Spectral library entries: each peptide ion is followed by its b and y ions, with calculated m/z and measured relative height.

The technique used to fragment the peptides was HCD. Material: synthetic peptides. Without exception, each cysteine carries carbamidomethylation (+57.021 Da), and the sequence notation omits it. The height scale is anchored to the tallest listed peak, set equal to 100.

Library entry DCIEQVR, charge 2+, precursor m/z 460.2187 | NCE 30
- 644.373 (100.00) y5
- 531.289 (87.99) y4
- 276.065 (47.00) b2
- 402.246 (21.00) y3
- 175.119 (12.00) y1
- 274.187 (8.00) y2
- 402.705 (3.00) y6++
- 389.149 (2.00) b3

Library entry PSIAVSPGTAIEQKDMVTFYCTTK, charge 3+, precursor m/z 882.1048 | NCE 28
- 882.421 (100.00) y14++
- 1045.500 (50.00) y18++
- 1089.016 (47.00) y19++
- 369.213 (37.01) b4
- 185.092 (27.00) b2
- 1174.069 (26.00) y21++
- 1138.551 (25.00) y20++
- 298.176 (21.00) b3
- 468.282 (14.00) b5
- 920.418 (13.00) y7
- 1230.611 (13.00) y22++
- 1265.554 (10.00) y10
- 509.239 (8.00) y4
- 996.974 (8.00) y17++
- 1274.127 (8.00) y23++
- 555.314 (7.00) b6
- 1150.527 (7.00) y9
- 819.371 (6.00) y6
- 1019.487 (6.00) y8
- 672.302 (5.00) y5
- 147.113 (4.00) y1
- 349.208 (4.00) y3
- 1393.649 (4.00) y11
- 1521.708 (4.00) y12
- 248.160 (3.00) y2
- 697.328 (3.00) y11++
- 917.939 (3.00) y15++
- 968.463 (3.00) y16++
- 510.247 (2.00) y8++
- 747.894 (2.00) b15++
- 881.473 (2.00) b10
- 994.557 (2.00) b11

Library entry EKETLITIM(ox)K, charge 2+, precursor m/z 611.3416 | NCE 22
- 508.280 (100.00) y4
- 964.538 (100.00) y8
- 621.364 (66.65) y5
- 835.496 (66.65) y7
- 387.187 (33.33) b3
- 546.820 (33.33) y9++